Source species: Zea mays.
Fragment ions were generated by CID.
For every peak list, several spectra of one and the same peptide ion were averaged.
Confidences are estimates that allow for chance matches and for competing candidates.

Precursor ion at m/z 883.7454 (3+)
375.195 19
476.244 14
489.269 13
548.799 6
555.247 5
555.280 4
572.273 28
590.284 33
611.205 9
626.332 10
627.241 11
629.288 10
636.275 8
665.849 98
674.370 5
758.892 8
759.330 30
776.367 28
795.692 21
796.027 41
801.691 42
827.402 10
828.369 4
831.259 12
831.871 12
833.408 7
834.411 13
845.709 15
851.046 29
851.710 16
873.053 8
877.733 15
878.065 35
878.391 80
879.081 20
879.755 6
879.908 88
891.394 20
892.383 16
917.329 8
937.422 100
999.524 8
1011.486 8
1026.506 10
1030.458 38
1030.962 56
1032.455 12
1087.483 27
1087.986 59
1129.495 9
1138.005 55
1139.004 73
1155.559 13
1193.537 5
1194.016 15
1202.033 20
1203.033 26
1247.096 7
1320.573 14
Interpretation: VFQTNWDPYDDLESDVVHNSIR (0.99)
Modifications: none
Elemental formula: C117H169N31O40
Theoretical neutral mass: 2648.2143 Da
Bond coverage: 11 of 21
From protein: Anthranilate O-methyltransferase 2 (AAMT2, B6SU46)
Location: 292-313
Taxon: Zea mays
Peak annotations: 489.269 y4 | 626.332 y5 | 1026.506 y9 | 1155.559 y10 | 879.908 y15++ | 937.422 y16++ | 1030.458 y17++ | 1087.483 y18++ | 1202.033 y20++ | 801.691 y20+++ | 375.195 b3 | 476.244 b4 | 590.284 b5 | 776.367 b6 | 891.394 b7 | 1138.005 b19++ | 1193.537 y20-NH3++ | 572.273 b5-H2O | 759.330 b6-NH3 | 1129.495 b19-NH3++ | 877.733 precursor-H2O+++ | 878.065 precursor-NH3+++ | 878.391 precursor-NH3+++ isotope | 892.383 b7 isotope | 1030.962 y17++ isotope | 1087.986 y18++ isotope